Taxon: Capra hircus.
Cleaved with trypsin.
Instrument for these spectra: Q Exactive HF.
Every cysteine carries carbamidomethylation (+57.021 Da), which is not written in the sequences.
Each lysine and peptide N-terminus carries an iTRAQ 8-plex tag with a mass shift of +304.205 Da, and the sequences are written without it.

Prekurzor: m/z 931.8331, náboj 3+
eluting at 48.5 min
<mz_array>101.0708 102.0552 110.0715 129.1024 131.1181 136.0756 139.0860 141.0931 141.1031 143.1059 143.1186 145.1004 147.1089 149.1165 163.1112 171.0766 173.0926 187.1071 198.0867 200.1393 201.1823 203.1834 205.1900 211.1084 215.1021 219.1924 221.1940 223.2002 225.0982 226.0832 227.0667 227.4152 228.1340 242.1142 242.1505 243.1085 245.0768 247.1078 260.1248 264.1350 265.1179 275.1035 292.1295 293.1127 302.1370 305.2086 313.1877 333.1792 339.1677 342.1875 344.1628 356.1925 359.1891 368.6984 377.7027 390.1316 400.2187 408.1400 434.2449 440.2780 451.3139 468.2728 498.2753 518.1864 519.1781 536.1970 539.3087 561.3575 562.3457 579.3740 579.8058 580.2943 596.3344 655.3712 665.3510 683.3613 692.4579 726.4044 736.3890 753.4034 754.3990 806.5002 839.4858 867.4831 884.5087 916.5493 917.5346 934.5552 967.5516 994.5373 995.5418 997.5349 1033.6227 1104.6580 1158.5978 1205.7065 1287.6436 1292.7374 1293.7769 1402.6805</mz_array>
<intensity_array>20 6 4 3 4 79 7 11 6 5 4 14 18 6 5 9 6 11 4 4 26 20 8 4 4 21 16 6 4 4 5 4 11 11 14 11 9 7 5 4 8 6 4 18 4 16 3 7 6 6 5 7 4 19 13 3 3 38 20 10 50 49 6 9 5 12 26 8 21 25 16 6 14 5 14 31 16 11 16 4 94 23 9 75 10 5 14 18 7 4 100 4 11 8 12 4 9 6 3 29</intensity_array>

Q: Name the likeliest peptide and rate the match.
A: YAGSALQYEDVSTAVQNLQK [confident]

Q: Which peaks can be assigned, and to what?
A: y1 451.3139 | y2 579.3740 | y3 692.4579 | y4 806.5002 | y5 934.5552 | y6 1033.6227 | y7 1104.6580 | y8 1205.7065 | y9 1292.7374 | b1 468.2728 | b2 539.3087 | b3 596.3344 | b4 683.3613 | b5 754.3990 | b6 867.4831 | b7 995.5418 | b8 1158.5978 | b9 1287.6436 | b10 1402.6805 | y2-NH3 562.3457 | y5-NH3 917.5346 | b4-H2O 665.3510 | b5-H2O 736.3890 | a1 440.2780 | a4 655.3712 | a5 726.4044 | a6 839.4858 | a7 967.5516 | internal-TA 173.0926 | internal-VS 187.1071 | internal-VQ-CO 200.1393 | internal-DV 215.1021 | internal-ED-H2O 227.0667 | internal-VQ 228.1340 | internal-STA-H2O 242.1142 | internal-LQ 242.1505 | internal-QN 243.1085 | internal-ED 245.0768 | internal-STA 260.1248 | internal-QY-CO 264.1350 | internal-YE-CO 265.1179 | internal-QY 292.1295 | internal-YE 293.1127 | internal-ALQ 313.1877 | internal-QNL 356.1925 | internal-VSTA 359.1891 | internal-SALQ 400.2187 | internal-YED 408.1400 | internal-QYED 536.1970 | Q immonium 101.0708 | E immonium 102.0552 | Y immonium 136.0756 | intact tag 305.2086

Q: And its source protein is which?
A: Vacuolar protein sorting-associated protein VTA1 homolog (VTA1, A0A452FL63), residues 278 to 297 (shared; other genes: 1).